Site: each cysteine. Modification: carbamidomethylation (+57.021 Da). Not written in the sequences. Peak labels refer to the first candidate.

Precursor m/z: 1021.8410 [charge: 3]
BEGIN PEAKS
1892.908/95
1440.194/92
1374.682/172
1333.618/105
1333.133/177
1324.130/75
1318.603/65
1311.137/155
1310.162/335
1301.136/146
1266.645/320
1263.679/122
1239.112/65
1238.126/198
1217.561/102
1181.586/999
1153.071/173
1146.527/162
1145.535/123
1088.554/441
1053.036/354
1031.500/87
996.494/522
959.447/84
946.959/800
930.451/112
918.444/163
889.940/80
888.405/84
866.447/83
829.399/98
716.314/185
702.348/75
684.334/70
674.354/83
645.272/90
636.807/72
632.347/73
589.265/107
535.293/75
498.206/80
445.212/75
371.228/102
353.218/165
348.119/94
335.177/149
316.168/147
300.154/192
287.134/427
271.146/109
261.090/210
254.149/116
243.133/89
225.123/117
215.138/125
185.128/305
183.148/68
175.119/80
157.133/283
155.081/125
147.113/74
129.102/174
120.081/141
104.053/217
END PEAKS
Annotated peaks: 147.113: y1 +K | 335.177: y3 +GM | 535.293: y5 +SI | 866.447: y8 +PSF | 1263.679: y11 +LRQ | 632.347: y11 2+ | 889.940: y16 2+ | 918.444: y17 2+ +G | 1892.908: y18 +G | 946.959: y18 2+ | 996.494: y19 2+ +V | 1053.036: y20 2+ +L | 1088.554: y21 2+ +A | 1153.071: y22 2+ +E | 1181.586: y23 2+ +G | 1238.126: y24 2+ +L | 1266.645: y25 2+ +G | 1310.162: y26 2+ +S | 1374.682: y27 2+ +E | 1440.194: y28 2+ +M | 185.128: b2 +AL | 316.168: b3 +M | 445.212: b4 +E | 589.265: b6 +SG | 702.348: b7 +L | 888.405: b9 +GE | 959.447: b10 +A | 129.102: y1-H2O | 1301.136: y26-H2O 2+ | 684.334: b7-H2O | 157.133: a2 | 674.354: a7 | 261.090: int(ME) | 300.154: int(LGE) | 348.119: int(MES) | 104.053: immonium M | 120.081: immonium F
Ranking:
1. ALMESGLGEALVGGGLDDDLRQPSFSIGMK, probability 99%
Modifications: none | Bonds covered: 18 of 29 | Precursor neutral mass: 3062.501 Da | Residues whose order the peaks leave open: A1-L2, G15-D19, L20-Q22, P23-F25, S26-I27, G28-M29

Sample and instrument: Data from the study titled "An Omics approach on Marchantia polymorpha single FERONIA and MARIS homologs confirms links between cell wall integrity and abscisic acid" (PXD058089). This sample is of Marchantia polymorpha origin. Recorded for this sample: run type: fraction series; material: thallus with rhizoids; pooled conditions: Tak-1, Tak-2, Mpfer-1, Mpmri-1; extract: strong cation exchange fractionation; fraction: SCX fraction 8. Enzyme used for proteolysis: trypsin. Instrument: Q Exactive Plus, HCD.